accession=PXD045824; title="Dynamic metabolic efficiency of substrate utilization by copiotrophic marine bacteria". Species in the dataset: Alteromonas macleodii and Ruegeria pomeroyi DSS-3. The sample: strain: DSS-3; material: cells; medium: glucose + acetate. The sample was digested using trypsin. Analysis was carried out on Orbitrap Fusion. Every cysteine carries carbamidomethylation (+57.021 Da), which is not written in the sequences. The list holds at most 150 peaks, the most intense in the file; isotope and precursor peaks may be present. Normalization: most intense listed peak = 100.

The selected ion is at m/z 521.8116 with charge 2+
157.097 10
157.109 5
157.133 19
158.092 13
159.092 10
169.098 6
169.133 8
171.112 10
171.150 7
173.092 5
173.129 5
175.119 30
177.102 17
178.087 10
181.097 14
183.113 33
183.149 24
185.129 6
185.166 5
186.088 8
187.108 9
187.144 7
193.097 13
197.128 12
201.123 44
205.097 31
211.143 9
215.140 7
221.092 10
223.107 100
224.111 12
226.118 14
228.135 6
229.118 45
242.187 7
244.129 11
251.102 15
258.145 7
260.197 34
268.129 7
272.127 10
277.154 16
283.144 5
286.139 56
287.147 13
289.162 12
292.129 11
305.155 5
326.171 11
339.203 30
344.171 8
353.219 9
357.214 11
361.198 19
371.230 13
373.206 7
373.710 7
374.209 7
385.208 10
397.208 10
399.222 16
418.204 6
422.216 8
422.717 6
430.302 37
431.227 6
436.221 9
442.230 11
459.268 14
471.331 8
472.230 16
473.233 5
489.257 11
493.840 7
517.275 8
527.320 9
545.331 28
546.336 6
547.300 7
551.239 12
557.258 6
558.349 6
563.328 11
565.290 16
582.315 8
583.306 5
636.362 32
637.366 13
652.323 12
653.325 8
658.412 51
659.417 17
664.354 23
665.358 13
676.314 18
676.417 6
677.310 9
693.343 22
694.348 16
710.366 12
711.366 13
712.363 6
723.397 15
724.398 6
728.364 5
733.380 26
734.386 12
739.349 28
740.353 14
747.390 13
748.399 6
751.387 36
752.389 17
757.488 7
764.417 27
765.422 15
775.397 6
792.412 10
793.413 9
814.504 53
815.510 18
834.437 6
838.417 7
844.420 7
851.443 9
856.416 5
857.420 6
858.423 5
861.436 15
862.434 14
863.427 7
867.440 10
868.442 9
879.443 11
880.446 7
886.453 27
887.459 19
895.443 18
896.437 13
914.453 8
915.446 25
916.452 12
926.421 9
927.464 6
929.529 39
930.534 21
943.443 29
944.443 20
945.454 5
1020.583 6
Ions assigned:
y2 260.197
y4 430.302
y5 545.331
y6 658.412
y7 757.488
y8 814.504
y9 929.529
b2 229.118
b3 286.139
b4 385.208
y2-H2O 242.187
y5-H2O 527.320
b3-H2O 268.129
b7-H2O 652.323
a2 201.123
a3 258.145
a4 357.214
internal LDGI 399.222
y5 isotope 546.336
b7-H2O isotope 653.325
y6 isotope 659.417
y8 isotope 815.510
y9 isotope 930.534
Top hit: LDGVLDGILK
Match probability: 99%
Modifications: none
Chemical formula: C47H83N11O15
Monoisotopic mass: 1041.6070 Da
Explained intensity: 25%
Bond coverage: 7 of 9
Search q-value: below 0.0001
Protein: Chaperonin, 33 kDa (hslO, Q5LWH7)
Location: 30-39
Observed mass: 1041.609 Da
Stretches of unproven order: G7-I8, L9-K10